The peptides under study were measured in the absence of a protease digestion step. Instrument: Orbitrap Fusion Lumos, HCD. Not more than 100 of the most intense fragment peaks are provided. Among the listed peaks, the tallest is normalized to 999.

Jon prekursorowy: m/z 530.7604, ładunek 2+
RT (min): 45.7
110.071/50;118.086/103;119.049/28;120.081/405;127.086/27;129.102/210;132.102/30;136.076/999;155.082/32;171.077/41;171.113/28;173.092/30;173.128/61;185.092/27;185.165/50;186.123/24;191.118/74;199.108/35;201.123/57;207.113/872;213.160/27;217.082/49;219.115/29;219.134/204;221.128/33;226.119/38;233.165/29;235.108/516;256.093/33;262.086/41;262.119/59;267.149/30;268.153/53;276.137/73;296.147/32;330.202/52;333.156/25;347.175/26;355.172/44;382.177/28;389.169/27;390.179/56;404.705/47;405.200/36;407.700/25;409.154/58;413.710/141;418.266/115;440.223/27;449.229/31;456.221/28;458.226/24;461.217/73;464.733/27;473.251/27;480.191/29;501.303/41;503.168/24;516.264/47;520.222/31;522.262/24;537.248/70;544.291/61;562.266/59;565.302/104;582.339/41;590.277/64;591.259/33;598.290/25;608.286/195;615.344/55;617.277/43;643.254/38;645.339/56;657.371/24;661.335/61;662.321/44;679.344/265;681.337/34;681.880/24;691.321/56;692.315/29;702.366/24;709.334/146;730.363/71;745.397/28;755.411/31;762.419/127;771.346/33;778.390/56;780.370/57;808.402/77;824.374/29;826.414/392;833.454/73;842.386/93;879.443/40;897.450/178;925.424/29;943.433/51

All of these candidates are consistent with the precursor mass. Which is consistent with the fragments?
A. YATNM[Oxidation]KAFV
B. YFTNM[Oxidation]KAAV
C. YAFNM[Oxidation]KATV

C

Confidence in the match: very strong
Explained peaks: 118.086 y1, 219.134 y2, 418.266 y4, 565.302 y5, 679.344 y6, 826.414 y7, 413.710 y7^2, 897.450 y8, 449.229 y8^2, 235.108 b2, 382.177 b3, 643.254 b5, 771.346 b6, 842.386 b7, 943.433 b8, 201.123 y2-18, 501.303 y5-64, 615.344 y6-64, 661.335 y6-18, 662.321 y6-17, 762.419 y7-64, 808.402 y7-18, 404.705 y7-18^2, 405.200 y7-17^2, 833.454 y8-64, 879.443 y8-18, 440.223 y8-18^2, 778.390 b7-64, 824.374 b7-18, 925.424 b8-18, 207.113 a2, 155.082 internal AT-18, 173.092 internal AT, 191.118 internal AF-28, 219.115 internal AF, 262.086 internal NM[Oxidation], 262.119 internal FN, 276.137 internal M[Oxidation]K, 333.156 internal AFN, 347.175 internal M[Oxidation]KA, 390.179 internal NM[Oxidation]K, 409.154 internal FNM[Oxidation], 461.217 internal NM[Oxidation]KA, 480.191 internal AFNM[Oxidation], 537.248 internal FNM[Oxidation]K, 120.081 immonium F, 136.076 immonium Y